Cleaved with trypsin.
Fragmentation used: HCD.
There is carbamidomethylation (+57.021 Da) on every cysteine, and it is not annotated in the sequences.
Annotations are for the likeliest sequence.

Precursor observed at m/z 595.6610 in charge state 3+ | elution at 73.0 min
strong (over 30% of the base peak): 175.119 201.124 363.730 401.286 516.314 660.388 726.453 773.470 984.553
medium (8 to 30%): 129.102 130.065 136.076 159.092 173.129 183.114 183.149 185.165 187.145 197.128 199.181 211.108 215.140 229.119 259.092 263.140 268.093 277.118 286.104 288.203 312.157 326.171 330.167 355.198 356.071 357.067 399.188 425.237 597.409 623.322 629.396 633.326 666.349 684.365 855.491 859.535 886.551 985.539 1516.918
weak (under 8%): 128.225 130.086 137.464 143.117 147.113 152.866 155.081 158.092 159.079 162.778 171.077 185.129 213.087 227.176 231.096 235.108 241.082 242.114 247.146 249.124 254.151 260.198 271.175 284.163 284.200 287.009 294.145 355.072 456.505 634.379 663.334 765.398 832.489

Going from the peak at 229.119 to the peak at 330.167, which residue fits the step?
The spacing comes out at 101.048. That corresponds to threonine (T), residue mass 101.048.

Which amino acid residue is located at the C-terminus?
R, that is, arginine.

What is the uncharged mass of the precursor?
From (m/z − 1.00728) × 3 we get 1783.961 Da.

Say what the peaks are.
175.119 y1 +R
288.203 y2 +L
401.286 y3 +L
516.314 y4 +D
629.396 y5 +L
726.453 y6 +P
363.730 y6++
855.491 y7 +E
984.553 y8 +E
229.119 b2 +EV
330.167 b3 +T
158.092 y1-NH3
271.175 y2-NH3
211.108 b2-H2O
312.157 b3-H2O
425.237 b4-H2O
684.365 b7-H2O
201.124 a2
187.145 internal-TL-CO
197.128 internal-TL-H2O
199.181 internal-LL-CO
215.140 internal-TL
227.176 internal-LL
231.096 internal-EE-CO
241.082 internal-EE-H2O
259.092 internal-EE
326.171 internal-PLD

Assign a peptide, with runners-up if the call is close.
EVTLSATVEEPLDLLR (0.99)

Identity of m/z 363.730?
For m/z 363.730, the assignment is y6++: the last 6 residues (PLDLLR), charge 2+.

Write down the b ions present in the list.
b2 and b3.